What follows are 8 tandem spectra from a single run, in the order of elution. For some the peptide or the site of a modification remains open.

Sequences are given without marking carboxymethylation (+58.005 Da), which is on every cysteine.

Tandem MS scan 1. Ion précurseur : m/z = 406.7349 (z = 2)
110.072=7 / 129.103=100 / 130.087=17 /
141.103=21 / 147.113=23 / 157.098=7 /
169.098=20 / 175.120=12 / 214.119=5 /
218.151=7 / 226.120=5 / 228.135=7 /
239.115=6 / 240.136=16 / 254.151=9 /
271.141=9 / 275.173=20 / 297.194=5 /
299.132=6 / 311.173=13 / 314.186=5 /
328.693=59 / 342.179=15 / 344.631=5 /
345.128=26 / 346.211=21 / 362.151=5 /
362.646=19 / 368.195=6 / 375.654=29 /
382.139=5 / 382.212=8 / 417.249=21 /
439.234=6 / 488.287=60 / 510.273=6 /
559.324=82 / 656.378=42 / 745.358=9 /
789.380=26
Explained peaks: a1 at 129.103, y1-NH3 at 130.087, internal-PA-CO at 141.103, y1 at 147.113, b1 at 157.098, internal-PA at 169.098, internal-AAA at 214.119, y2 at 218.151, internal-PAA at 240.136, b2 at 254.151, internal-AAAG at 271.141, y3 at 275.173, a3 at 297.194, internal-PAAA at 311.173, y8^2+ at 328.693, y4 at 346.211, internal-PAAAA at 382.212, y5 at 417.249, internal-PAAAAG at 439.234, y6 at 488.287, y7 at 559.324, y8 at 656.378
Call: [Formyl]-KPAAAAGAK
Chance of being right: 90%
Not ruled out: none
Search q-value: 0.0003
Protein match: Histone H1.4 (H1-4, P10412)
Position in protein: 160-168

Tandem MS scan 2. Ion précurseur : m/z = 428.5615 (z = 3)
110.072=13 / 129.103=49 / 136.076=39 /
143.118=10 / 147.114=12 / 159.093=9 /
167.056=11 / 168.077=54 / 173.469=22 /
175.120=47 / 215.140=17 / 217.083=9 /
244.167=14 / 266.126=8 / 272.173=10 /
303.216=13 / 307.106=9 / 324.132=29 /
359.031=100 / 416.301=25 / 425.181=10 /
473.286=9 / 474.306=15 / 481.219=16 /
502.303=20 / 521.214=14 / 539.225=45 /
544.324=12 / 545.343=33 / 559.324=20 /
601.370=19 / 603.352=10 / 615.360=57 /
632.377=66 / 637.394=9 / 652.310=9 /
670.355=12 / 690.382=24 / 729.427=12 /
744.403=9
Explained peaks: -
Call: no reliable match

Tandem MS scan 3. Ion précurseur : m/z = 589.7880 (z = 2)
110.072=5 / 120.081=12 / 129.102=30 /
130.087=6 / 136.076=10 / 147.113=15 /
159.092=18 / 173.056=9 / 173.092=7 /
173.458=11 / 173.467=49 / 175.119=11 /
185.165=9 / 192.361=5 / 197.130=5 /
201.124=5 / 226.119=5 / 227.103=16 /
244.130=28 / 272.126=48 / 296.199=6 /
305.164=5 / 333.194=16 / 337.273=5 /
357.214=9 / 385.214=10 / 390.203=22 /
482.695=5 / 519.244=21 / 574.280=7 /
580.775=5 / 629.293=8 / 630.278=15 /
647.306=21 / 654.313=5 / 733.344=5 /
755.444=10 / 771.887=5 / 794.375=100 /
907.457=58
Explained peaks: imm(F) at 120.081, y1-H2O at 129.102, y1-NH3 at 130.087, y1 at 147.113, b2 at 173.056, a3 at 244.130, b3 at 272.126, a4 at 357.214, b4 at 385.214, y4 at 390.203, y5 at 519.244, precursor-H2O^2+ at 580.775, y6-H2O at 629.293, y6-NH3 at 630.278, y6 at 647.306, y7 at 794.375, y8 at 907.457
Call: N[Deamidated]GVIFQEGGEK
Chance of being right: 98%
Not ruled out: none
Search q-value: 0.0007
Protein match: THO complex subunit 2 (THOC2, Q8NI27)
Position in protein: 751-761

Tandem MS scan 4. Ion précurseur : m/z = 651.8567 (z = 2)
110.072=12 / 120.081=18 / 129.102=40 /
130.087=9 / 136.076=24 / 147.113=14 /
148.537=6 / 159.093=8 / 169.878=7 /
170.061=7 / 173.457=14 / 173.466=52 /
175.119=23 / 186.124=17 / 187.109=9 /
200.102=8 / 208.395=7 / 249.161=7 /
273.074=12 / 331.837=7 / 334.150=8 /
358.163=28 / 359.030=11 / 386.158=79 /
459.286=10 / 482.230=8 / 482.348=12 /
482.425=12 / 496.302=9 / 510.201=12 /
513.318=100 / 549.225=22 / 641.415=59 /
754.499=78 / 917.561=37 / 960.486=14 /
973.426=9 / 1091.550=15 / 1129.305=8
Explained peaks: imm(Y) at 136.076, y1 at 175.119, b2 at 273.074, a3 at 358.163, b3 at 386.158, y7^2+ at 459.286, y4 at 513.318, b4 at 549.225, y5 at 641.415, y6 at 754.499, y7 at 917.561
Call: [Formyl]-EDLYLKPIQR
Chance of being right: 90%
Not ruled out: none
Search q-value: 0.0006
Protein match: Elongation factor 2 (EEF2, P13639)
Position in protein: 440-449

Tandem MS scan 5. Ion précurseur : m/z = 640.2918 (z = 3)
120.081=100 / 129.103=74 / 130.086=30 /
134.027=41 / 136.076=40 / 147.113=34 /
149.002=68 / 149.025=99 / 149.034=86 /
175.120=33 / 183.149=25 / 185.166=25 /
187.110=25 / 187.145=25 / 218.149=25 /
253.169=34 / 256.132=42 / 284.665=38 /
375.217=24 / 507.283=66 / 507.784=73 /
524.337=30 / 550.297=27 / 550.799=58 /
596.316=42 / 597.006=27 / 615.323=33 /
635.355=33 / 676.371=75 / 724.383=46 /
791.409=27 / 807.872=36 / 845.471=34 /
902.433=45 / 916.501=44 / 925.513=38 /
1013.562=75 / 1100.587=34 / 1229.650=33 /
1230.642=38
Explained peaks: imm(F) at 120.081, y1 at 175.120, internal-SPA at 256.132, y9^2+ at 507.283, y9^2+ 13C at 507.784, y4 at 524.337, y10^2+ at 550.799, y11^2+ at 615.323, y7 at 845.471, y17^2+ at 902.433, y8 at 916.501, y9 at 1013.562, y10 at 1100.587, y11 at 1229.650
Call: N[Deamidated]GCGGEIESPASSFHVLR
Chance of being right: 90%
Not ruled out: none
Protein match: Integrin beta-5 (ITGB5, P18084)
Position in protein: 73-90

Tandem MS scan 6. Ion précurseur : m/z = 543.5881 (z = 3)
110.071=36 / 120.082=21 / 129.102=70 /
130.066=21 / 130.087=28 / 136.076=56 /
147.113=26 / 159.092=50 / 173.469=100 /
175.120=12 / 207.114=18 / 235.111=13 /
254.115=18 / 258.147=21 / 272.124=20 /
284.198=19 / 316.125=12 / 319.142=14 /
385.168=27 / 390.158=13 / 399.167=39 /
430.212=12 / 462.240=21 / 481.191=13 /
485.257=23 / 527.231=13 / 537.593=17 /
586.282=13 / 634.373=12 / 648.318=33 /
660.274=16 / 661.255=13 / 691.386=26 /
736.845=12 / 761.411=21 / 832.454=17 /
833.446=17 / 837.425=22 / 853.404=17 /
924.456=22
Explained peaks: imm(H) at 110.071, a1 at 129.102, y2-NH3^2+ at 130.066, y1-NH3 at 130.087, y1 at 147.113, imm(W) at 159.092, b2-H2O at 254.115, y2-H2O at 258.147, b2 at 272.124, b6-H2O^2+ at 390.158, b6^2+ at 399.167, a3 at 430.212, y3 at 462.240, y7^2+ at 485.257, b4-H2O at 527.231, precursor-H2O^3+ at 537.593, y9^2+ at 586.282, y4 at 648.318, b5 at 660.274, y11^2+ at 736.845, y5 at 761.411, y6 at 832.454
Call: [Formyl]-KDWSDHALWWEK
Chance of being right: 80%
Not ruled out: KDWS[Formyl]DHALWWEK [5%]
Protein match: Fermitin family homolog 2 (FERMT2, Q96AC1)
Position in protein: 56-67

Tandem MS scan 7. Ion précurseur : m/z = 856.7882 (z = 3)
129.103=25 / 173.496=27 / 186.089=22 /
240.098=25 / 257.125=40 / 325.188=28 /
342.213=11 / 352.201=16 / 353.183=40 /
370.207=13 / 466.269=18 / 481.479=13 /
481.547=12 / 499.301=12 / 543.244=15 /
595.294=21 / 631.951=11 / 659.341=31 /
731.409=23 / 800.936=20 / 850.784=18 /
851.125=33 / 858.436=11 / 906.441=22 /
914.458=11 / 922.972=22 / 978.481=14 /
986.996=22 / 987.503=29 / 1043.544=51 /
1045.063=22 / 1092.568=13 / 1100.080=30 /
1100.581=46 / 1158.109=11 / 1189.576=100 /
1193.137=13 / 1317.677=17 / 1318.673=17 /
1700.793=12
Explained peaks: b2 at 186.089, b3-NH3 at 240.098, b3 at 257.125, b4-H2O at 352.201, b4-NH3 at 353.183, b4 at 370.207, b5-NH3 at 466.269, y4-NH3 at 499.301, y10^2+ at 595.294, y11^2+ at 659.341, y14^2+ at 800.936, precursor-H2O^3+ at 850.784, precursor-NH3^3+ at 851.125, y15^2+ at 858.436, y8 at 906.441, y17-NH3^2+ at 978.481, y17^2+ at 986.996, y17^2+ 13C at 987.503, y18^2+ at 1043.544, y19^2+ at 1100.080, y19^2+ 13C at 1100.581, y10 at 1189.576, y11 at 1317.677, y11 13C at 1318.673
Call: QGALLLEQDGIIKPWM[Oxidation]GGEIS[Formyl]LR
Chance of being right: 30%
Not ruled out: none

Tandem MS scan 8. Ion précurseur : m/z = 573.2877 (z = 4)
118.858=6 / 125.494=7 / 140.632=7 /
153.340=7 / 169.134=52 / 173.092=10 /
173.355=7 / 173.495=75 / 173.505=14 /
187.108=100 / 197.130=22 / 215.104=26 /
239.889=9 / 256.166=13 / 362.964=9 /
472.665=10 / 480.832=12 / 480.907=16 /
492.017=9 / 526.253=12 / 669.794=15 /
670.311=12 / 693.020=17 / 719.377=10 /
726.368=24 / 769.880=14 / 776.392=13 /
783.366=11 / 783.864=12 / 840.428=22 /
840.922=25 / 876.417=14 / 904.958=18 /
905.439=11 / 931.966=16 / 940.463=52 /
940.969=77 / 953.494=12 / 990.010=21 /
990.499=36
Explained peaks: a2 at 187.108, b2 at 215.104, y5^2+ at 256.166, internal-PVAEE at 526.253, y14^2+ at 726.368, y16^2+ at 840.428, y17^2+ at 904.958, y8 at 905.439, y18-NH3^2+ at 931.966, y18^2+ at 940.463, y18^2+ 13C at 940.969, y19^2+ at 990.010
Call: DVPVAEEVSALFAGELNPVAPK + a calcium ion in place of two protons (+37.947 Da) (site open)
Chance of being right: 40%
Not ruled out: none

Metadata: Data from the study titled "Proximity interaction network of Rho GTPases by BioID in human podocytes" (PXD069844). The material is from Homo sapiens. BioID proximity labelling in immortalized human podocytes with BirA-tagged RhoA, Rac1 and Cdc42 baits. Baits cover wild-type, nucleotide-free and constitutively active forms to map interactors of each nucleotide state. The sample: material: immortalized podocytes, streptavidin pulldown; treatment: BioID bait Rac1; genotype: wild type. The peptides come from proteins digested with trypsin. Spectra were acquired on Orbitrap Fusion.